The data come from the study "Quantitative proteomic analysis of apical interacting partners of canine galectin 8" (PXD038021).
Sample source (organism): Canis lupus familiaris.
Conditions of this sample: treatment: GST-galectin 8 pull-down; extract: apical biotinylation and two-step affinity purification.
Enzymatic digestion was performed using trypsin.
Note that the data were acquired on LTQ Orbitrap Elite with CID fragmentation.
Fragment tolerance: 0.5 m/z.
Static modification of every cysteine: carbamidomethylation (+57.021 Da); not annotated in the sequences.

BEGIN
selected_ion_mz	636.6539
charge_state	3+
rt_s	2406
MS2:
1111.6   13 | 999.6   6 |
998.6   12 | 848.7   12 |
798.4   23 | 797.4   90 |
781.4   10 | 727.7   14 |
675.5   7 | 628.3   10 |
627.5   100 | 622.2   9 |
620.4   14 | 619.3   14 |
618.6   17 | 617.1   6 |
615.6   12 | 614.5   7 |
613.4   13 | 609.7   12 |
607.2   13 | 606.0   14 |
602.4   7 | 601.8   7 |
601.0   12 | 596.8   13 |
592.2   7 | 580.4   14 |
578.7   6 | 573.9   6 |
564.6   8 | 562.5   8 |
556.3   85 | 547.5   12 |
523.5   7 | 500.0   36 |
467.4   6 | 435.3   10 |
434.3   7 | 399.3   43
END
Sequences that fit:
* VLSRPNAMELPSM(+15.99)YQR: 0.90
PTMs: oxidation on M13
Molecular formula: C81H134N24O25S2
Calculated mass: 1906.9393 Da
Bond coverage: 5 of 15
Source protein: Prohibitin (PHB2, A0A8C0P996)
Location: 108-123
Taxon: Canis lupus
Order not shown by the fragments: V1-L2, S3-M8, P11-S12, M13-R16
Interpreted peaks: {"y4": 613.4, "y6": 797.4, "y6^2": 399.3, "y14^2": 848.7, "b8^2": 435.3, "b9": 998.6, "b9^2": 500.0, "b10": 1111.6, "b10^2": 556.3, "b10-H2O^2": 547.5, "y6 iso1": 798.4, "b9 iso1": 999.6}